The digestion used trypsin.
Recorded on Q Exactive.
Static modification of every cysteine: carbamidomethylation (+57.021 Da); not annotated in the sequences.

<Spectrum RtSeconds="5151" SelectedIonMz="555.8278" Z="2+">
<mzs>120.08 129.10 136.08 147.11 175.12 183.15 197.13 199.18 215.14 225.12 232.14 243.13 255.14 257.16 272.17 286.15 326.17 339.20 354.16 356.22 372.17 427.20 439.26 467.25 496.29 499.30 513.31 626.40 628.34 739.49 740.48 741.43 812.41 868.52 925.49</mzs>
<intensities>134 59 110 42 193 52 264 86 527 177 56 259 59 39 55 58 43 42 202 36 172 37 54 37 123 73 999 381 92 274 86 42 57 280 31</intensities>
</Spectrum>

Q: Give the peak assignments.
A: 175.12 (y1); 215.14 (a2); 225.12 (b2-H2O); 243.13 (b2); 257.16 (y4++); 286.15 (y2-NH3); 339.20 (int PLQ); 354.16 (b3-H2O); 356.22 (int LEI); 372.17 (b3); 467.25 (b4-H2O); 496.29 (y4-NH3); 513.31 (y4); 626.40 (y5); 868.52 (y7)

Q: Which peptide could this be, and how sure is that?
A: ELEIIPLQR (0.99)
Probably co-isolated: AFAHITGGGLLENIPR (3+, m/z 555.97): 272.17 (y2); 427.20 (b4); 499.30 (y4); 628.34 (y5); 925.49 (b10)